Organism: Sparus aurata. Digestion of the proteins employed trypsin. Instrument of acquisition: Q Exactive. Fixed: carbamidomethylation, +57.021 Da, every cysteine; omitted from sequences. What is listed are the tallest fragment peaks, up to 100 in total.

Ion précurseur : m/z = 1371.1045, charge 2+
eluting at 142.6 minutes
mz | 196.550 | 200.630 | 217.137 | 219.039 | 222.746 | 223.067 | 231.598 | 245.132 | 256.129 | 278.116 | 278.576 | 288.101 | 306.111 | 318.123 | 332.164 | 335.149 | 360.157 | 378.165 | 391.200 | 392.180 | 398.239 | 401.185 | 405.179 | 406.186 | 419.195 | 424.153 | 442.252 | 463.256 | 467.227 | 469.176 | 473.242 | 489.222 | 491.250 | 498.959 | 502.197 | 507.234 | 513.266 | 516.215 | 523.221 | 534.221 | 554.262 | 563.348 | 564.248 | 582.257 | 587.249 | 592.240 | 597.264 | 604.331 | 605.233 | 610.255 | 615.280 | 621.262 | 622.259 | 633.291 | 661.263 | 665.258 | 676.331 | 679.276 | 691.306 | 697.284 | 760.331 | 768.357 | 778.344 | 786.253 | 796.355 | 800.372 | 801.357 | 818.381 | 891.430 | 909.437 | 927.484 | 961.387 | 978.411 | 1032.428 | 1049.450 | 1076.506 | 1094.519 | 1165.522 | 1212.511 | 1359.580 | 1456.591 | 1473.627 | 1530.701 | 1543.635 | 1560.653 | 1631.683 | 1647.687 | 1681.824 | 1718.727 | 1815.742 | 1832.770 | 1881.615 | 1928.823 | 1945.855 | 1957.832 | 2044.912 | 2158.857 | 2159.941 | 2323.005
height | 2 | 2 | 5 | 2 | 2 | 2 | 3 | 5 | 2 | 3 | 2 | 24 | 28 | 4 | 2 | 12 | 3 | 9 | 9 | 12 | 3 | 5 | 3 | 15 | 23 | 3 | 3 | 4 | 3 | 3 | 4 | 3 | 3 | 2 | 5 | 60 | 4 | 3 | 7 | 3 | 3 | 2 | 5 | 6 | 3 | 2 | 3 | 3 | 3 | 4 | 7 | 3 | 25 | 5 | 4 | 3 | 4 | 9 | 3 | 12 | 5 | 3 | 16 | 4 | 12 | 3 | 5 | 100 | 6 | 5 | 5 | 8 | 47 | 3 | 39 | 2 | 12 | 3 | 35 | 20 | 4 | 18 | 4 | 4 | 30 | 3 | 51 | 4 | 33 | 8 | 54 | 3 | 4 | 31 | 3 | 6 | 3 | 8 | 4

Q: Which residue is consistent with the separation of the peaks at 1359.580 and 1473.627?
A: The separation is 114.047, consistent with asparagine (N) at residue mass 114.043.

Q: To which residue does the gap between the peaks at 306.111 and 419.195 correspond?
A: The residue matching the gap of 113.084 is leucine or isoleucine (L/I), residue mass 113.084.

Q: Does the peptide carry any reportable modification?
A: Negative.

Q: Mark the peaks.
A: 335.149: y2+ +CR, 406.186: y3+ +A, 507.234: y4+ +T, 622.259: y5+ +D, 818.381: y7+ +PV, 978.411: y8+ +C, 1049.450: y9+ +A, 1212.511: y10+ +Y, 1359.580: y11+ +F, 1473.627: y12+ +N, 1560.653: y13+ +S, 1647.687: y14+ +S, 1718.727: y15+ +A, 1832.770: y16+ +N, 1945.855: y17+ +I, 2044.912: y18+ +V, 2159.941: y19+ +D, 2323.005: y20+ +Y, 306.111: b3+ +SSM, 419.195: b4+ +I, 582.257: b5+ +Y, 697.284: b6+ +D, 796.355: b7+ +V, 909.437: b8+ +I, 1094.519: b10+ +NA, 318.123: y2-NH3+, 489.222: y4-H2O+, 605.233: y5-NH3+, 800.372: y7-H2O+, 801.357: y7-NH3+, 961.387: y8-NH3+, 1032.428: y9-NH3+, 1456.591: y12-NH3+, 1543.635: y13-NH3+, 1815.742: y16-NH3+, 1928.823: y17-NH3+, 288.101: b3-H2O+, 401.185: b4-H2O+, 564.248: b5-H2O+, 679.276: b6-H2O+, 778.344: b7-H2O+, 891.430: b8-H2O+, 1076.506: b10-H2O+, 278.116: a3+, 391.200: a4+, 554.262: a5+, 768.357: a7+, 217.137: internal-MI-CO, 245.132: internal-MI, 332.164: internal-SMI, 378.165: internal-YDV, 392.180: internal-IYD, 398.239: internal-VINA, 491.250: internal-IYDV, 523.221: internal-MIYD

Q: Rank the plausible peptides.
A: SSMIYDVINASSNFYACPVDTACR
Assignment confidence: 99%

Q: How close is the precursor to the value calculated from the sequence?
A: The error is +0.5 ppm, given a calculated m/z of 1371.1038.

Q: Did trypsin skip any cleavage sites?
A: The peptide contains none.

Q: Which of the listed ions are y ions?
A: y2, y3, y4, y5, y7, y8, y9, y10, y11, y12, y13, y14, y15, y16, y17, y18, y19 and y20.